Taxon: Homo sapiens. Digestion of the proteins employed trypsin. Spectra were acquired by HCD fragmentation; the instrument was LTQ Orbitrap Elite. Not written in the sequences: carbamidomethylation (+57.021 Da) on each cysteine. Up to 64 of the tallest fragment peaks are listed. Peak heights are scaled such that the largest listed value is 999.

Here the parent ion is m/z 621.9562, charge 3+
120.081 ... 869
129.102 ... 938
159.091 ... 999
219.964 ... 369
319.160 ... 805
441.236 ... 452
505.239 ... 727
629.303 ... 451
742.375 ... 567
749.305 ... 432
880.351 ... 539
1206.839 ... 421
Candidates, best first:
1) MGPTELLIEMEDWKGD, 90%
Modifications: none | Elemental formula: C81H126N18O28S2 | Calculated monoisotopic mass: 1862.8430 Da | Error: +2.0 ppm | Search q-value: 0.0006 | Protein match: Fibrinogen beta chain (FGB, P02675) | Neutral mass: 1862.847 Da | Peptide ends: one end was not made by the enzyme
Peak labels:
159.091  imm(W)
319.160  y(3)+
505.239  y(4)+
742.375  b(7)+
880.351  y(7)+
441.236  internal-PTEL
629.303  b(6)+
749.305  y(6)+